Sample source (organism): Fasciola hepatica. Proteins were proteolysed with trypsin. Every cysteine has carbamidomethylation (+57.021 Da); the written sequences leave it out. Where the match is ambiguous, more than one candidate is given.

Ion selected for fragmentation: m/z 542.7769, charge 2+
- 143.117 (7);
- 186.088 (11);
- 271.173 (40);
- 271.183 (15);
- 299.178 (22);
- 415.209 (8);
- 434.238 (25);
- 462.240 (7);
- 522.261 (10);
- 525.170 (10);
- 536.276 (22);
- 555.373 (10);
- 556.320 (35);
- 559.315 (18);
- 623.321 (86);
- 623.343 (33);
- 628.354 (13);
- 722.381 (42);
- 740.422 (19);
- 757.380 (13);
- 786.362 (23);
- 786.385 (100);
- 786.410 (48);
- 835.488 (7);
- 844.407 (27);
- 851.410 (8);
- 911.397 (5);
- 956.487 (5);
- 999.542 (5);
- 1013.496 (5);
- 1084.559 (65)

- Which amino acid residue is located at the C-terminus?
  Arginine (R).

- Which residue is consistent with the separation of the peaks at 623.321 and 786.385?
  Here the gap is 163.064, a match for tyrosine (Y) with its residue mass of 163.063.

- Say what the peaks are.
  786.385,y6
623.321,y5
722.381,y6-CH4SO
271.173,y2-NH3
434.238,a5
186.088,b3
462.240,b5
956.487,y8
1013.496,y9

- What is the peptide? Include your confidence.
  AGGLYSTM(+15.99)LR
P(correct): 99%
Other candidates: none

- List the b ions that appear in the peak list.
  b3 and b5.

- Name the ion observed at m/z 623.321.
  The identity of the m/z 623.321 peak is y5: the last 5 residues (STMLR), charge 1+.

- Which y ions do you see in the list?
  y5, y6, y8 and y9.